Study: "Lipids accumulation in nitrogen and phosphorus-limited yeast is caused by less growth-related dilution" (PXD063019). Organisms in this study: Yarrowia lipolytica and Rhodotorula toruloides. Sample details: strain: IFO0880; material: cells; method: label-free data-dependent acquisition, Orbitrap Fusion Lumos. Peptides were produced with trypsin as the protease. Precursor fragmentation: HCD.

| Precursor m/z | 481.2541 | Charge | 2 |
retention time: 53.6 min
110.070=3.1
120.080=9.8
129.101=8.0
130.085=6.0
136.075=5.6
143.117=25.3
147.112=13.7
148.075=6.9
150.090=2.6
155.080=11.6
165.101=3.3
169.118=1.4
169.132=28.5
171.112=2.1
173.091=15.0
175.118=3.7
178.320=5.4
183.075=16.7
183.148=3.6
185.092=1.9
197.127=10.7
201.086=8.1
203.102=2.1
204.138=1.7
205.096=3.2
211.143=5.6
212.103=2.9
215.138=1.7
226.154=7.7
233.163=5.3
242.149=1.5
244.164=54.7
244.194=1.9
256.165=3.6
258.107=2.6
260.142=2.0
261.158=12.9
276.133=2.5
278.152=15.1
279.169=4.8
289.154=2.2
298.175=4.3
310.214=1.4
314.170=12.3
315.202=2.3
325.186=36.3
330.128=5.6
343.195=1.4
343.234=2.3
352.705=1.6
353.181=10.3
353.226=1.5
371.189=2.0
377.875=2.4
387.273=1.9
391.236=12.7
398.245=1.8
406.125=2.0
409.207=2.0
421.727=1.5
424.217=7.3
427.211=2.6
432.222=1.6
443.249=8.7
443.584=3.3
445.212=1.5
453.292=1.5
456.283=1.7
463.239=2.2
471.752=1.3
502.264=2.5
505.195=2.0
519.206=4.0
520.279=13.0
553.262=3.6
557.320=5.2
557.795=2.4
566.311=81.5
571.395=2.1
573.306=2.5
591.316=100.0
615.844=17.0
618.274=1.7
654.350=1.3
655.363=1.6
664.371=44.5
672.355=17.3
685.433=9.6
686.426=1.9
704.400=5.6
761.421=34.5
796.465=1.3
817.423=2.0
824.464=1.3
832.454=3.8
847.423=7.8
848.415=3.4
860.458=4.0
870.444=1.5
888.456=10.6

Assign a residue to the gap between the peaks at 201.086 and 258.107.
Delta = 57.021; match: glycine (G) (residue mass 57.021).

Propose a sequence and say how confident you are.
{"EAGIAELMK": "99%"}

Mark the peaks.
129.101 → y1-H2O
130.085 → y1-NH3
147.112 → y1
173.091 → a2
183.075 → b2-H2O
201.086 → b2
242.149 → AGI internal
258.107 → b3
260.142 → y2-H2O
278.152 → y2
314.170 → IAE internal
343.195 → a4
352.705 → y6++
353.181 → b4-H2O
371.189 → b4
391.236 → y3
424.217 → b5-H2O
445.212 → AELM internal
502.264 → y4-H2O
520.279 → y4
553.262 → b6-H2O
573.306 → y5-H2O
591.316 → y5
704.400 → y6
761.421 → y7
832.454 → y8

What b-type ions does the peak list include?
b2, b3 and b4.

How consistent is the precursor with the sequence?
The calculated value is m/z 481.2548, and the resulting error is -1.4 ppm.

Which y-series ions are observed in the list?
y1, y2, y3, y4, y5, y6, y7 and y8.